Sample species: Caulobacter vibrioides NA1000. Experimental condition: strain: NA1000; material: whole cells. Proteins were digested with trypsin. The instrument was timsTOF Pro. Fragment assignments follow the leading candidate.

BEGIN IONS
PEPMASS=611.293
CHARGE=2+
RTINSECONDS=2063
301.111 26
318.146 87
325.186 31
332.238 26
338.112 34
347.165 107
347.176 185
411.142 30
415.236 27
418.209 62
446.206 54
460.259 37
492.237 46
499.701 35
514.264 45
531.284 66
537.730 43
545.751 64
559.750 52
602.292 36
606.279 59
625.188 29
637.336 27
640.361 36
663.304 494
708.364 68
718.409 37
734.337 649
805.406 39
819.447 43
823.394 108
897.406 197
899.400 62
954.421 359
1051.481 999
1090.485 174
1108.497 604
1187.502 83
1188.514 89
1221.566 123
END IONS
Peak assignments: internal PGY = 318.15; b4 = 325.19; y3 = 492.24; precursor-H2O++ = 602.29; y4 = 606.28; y5 = 663.30; y6 = 734.34; y7 = 897.41; b9-NH3 = 899.40; y8 = 954.42; y9 = 1051.48; y10 = 1108.50
Sequence: IGPGYAGNWMR (confident)
Mods: none | Bond coverage: 8 of 10 | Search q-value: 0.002 | From protein: DegP/HtrA-family serine protease (CCNA_01341, A0A0H3C696) | Position in protein: 417-427 | Organism: Caulobacter vibrioides | Observed mass: 1220.571 Da